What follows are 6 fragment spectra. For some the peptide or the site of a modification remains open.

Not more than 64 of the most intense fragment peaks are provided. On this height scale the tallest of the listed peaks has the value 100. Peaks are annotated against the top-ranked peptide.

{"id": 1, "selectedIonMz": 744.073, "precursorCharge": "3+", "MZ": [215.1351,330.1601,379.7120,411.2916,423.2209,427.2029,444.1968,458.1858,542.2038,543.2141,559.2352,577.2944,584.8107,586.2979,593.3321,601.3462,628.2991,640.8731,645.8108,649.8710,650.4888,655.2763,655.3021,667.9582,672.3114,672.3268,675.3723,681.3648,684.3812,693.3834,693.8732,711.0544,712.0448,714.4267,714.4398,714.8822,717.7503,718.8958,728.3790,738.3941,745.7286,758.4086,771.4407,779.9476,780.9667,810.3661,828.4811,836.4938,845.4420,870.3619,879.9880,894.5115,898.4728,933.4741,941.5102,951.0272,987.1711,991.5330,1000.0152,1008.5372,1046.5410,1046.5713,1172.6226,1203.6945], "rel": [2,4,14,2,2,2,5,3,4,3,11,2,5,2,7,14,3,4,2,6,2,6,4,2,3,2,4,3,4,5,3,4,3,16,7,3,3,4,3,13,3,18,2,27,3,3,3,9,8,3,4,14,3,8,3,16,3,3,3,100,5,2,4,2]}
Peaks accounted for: y6 (714.4267), y5 (601.3462), parent-NH3+++ (738.3941), y11-NH3++ (649.8710)
Match: Q[Deamidated]GGLLASGETFLVLELSPRNK - 0.25 / QGGLLASGETFLVLELSPRNK with an M+1 precursor - 0.25 / anything else - 0.50
The extra dalton could be deamidation or an isotope peak.

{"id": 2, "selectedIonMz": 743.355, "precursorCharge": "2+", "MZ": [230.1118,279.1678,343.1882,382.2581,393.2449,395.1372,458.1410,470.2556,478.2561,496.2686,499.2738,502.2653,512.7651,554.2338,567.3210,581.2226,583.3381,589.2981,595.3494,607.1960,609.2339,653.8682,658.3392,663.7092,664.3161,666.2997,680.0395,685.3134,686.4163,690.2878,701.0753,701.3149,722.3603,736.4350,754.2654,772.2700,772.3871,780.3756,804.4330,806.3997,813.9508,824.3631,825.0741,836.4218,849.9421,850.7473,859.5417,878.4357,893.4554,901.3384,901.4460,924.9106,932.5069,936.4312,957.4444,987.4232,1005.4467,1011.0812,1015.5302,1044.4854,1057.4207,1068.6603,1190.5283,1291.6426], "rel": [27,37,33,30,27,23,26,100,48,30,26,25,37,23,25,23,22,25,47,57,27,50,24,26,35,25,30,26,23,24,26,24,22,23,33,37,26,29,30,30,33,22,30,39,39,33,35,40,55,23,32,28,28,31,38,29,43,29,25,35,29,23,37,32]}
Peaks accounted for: b5 (470.2556), b10 (957.4444), y2 (279.1678), b11 (1044.4854), y6 (701.3149), b6 (583.3381)
Match: TTPAVLDSDGSYFL - 0.85 / anything else - 0.15

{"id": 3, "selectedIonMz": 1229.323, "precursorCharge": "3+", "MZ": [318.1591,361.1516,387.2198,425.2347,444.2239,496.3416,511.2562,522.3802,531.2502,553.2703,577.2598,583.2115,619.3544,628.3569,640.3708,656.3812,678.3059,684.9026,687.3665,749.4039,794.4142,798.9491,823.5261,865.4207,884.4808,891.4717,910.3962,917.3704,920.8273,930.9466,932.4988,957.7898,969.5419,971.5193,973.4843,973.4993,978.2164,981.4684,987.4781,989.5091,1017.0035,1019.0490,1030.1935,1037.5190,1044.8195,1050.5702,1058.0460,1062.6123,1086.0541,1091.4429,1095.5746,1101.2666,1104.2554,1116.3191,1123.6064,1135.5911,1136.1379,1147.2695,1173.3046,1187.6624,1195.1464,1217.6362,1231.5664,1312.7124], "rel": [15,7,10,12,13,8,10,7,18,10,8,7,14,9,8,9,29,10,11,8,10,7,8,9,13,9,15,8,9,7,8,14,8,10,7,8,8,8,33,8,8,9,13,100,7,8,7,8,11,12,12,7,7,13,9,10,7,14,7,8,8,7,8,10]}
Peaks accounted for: b16++ (987.4781), y7 (678.3059), y3 (318.1591), b14++ (865.4207), y6 (577.2598)
Match: YFSFPGELLMRM[Oxidation]LQMLVLPLIISSLVTGMAALD - 0.25 / YFSFPGELLM[Oxidation]RMLQMLVLPLIISSLVTGMAALD - 0.25 / YFSFPGELLMRMLQM[Oxidation]LVLPLIISSLVTGMAALD - 0.05 / anything else - 0.45
Localization is not certain.

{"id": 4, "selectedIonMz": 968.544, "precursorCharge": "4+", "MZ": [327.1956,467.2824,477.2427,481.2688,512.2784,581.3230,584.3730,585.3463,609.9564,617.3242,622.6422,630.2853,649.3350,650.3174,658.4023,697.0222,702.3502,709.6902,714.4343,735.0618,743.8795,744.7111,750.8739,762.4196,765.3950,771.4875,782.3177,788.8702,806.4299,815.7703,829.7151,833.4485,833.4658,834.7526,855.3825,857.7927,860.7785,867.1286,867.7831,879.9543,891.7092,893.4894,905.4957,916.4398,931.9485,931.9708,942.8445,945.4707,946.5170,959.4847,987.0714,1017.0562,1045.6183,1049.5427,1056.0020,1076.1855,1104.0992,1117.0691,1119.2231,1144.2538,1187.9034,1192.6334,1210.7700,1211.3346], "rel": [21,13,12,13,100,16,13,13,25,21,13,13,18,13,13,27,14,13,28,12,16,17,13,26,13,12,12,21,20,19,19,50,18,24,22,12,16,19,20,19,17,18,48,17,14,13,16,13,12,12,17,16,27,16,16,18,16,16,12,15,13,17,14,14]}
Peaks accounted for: y5 (512.2784), y14++ (714.4343), y10 (1045.6183), b19+++ (697.0222), y7 (762.4196), b25+++ (867.1286), y8 (833.4658), y6 (649.3350), b17++ (931.9485)
Match: ASGRLGTRAMVYYM[Oxidation]STTIIAAVLGVILVLAIHPGNPK with an M+1 precursor - 0.50 / ASGRLGTRAM[Oxidation]VYYMSTTIIAAVLGVILVLAIHPGNPK with an M+1 precursor - 0.40
Localization is not certain.

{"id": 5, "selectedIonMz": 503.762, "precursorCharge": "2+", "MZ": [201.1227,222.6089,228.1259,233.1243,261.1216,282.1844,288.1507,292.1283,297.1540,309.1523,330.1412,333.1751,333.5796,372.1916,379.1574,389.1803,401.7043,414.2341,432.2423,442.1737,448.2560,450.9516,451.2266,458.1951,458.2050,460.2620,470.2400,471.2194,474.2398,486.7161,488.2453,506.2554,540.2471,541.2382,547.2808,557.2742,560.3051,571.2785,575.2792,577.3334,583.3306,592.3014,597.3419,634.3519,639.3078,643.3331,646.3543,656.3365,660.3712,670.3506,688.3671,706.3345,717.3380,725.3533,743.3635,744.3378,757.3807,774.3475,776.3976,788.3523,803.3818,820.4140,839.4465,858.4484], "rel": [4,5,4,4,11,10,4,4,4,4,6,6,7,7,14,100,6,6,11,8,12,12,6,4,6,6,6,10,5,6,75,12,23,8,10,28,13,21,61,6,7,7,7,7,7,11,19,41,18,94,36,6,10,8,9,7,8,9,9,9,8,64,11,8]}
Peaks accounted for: -
Match: unidentified

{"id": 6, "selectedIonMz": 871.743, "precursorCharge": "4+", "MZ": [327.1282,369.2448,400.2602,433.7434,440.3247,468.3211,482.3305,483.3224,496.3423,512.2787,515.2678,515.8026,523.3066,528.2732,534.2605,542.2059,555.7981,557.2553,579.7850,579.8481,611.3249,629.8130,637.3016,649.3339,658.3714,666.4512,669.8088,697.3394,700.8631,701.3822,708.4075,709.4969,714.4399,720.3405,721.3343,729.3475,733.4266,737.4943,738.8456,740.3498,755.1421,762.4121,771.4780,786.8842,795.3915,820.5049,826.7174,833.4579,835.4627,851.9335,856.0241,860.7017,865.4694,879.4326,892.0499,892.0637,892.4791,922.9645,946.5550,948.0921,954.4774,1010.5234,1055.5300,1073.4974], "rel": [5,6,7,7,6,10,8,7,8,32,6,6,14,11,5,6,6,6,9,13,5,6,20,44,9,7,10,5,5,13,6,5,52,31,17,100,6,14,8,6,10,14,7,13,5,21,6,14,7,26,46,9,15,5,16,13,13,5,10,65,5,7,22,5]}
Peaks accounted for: -
Match: unidentified

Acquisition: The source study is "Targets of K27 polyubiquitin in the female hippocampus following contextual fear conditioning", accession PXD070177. Species sampled: Rattus norvegicus. Conditions of this sample: strain: Sprague-Dawley; material: dorsal hippocampus CA1; extract: K27 polyubiquitin immunoprecipitation; sex: female. The proteins underwent trypsin digestion. Data acquired on Bruker Daltonics timsTOF series.